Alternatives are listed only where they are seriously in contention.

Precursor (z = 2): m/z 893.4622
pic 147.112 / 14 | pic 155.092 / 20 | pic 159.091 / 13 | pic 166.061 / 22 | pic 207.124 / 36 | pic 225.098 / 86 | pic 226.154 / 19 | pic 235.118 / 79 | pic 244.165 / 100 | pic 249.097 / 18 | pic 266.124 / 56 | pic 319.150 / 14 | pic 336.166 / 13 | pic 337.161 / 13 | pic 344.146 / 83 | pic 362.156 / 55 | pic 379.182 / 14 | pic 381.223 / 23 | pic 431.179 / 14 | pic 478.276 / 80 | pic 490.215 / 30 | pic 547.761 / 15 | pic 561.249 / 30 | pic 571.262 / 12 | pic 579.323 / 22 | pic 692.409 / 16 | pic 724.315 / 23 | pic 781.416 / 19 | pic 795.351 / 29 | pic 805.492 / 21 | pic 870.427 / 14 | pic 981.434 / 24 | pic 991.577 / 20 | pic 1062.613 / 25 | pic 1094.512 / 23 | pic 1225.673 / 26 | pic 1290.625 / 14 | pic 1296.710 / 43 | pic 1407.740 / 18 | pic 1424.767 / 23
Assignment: SHHQAYAWLLTPHPK
How sure: very strong
Formula: C84H120N24O20
Calculated monoisotopic mass: 1784.9111 Da
Error: -0.7 ppm
Backbone bonds with an ion: 13 of 14
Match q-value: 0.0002
Stretches of unproven order: S1-H2
Assigned peaks:
147.112 y1
159.091 imm(W)
207.124 internal PH-CO
225.098 b2
226.154 y2-H2O
235.118 internal PH
244.165 y2
266.124 internal HQ
336.166 internal TPH
337.161 internal HQA
344.146 b3-H2O
362.156 b3
381.223 y3
478.276 y4
490.215 b4
547.761 b9++
561.249 b5
579.323 y5
692.409 y6
724.315 b6
781.416 y13++
795.351 b7
805.492 y7
981.434 b8
991.577 y8
1062.613 y9
1094.512 b9
1225.673 y10
1290.625 b11-H2O
1296.710 y11
1407.740 y12-NH3
1424.767 y12

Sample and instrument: Protein digestion was performed with trypsin. How were the ions fragmented? By HCD.